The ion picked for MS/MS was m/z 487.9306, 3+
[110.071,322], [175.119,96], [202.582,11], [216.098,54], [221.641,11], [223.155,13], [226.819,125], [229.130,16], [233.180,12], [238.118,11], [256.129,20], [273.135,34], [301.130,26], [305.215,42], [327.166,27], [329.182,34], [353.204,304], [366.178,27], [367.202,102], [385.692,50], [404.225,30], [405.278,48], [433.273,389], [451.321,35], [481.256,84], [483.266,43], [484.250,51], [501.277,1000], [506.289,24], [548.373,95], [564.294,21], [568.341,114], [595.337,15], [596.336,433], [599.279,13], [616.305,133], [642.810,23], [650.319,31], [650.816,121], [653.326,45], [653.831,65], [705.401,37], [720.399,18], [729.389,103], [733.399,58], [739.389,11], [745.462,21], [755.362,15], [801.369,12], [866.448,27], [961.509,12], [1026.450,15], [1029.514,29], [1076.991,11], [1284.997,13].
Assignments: 175.119 = y1 +R | 404.225 = y4 +SAA | 501.277 = y5 +P | 616.305 = y6 +D | 729.389 = y7 +I | 866.448 = y8 +H | 1029.514 = y9 +Y | 433.273 = b1 +(tmtpro)-Q | 596.336 = b2 +Y | 733.399 = b3 +H | 367.202 = b3²⁺ | 961.509 = b5 +ID | 481.256 = b5²⁺ | 229.130 = y2-NH3 | 483.266 = y5-H2O | 484.250 = y5-NH3 | 599.279 = y6-NH3 | 564.294 = b7-H2O²⁺ | 405.278 = a1 | 568.341 = a2 | 705.401 = a3 | 238.118 = int. PSA-H2O | 256.129 = int. PSA | 273.135 = int. YH-CO | 301.130 = int. YH | 327.166 = int. PSAA | 366.178 = int. HID | 110.071 = imm H | 305.215 = whole tag
Leading candidate: (tmtpro)-QYHIDPSAAR
Certainty: 0.99
PTMs: a TMTpro tag on the N-terminus
Species: Bdellovibrio bacteriovorus
Precursor neutral mass: 1460.770 Da

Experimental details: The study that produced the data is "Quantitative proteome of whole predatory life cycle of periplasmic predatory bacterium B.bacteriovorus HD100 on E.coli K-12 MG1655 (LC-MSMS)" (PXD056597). Organism: Bdellovibrio bacteriovorus HD100. Digestion of the proteins employed trypsin. Analysis was carried out on Orbitrap Fusion Lumos.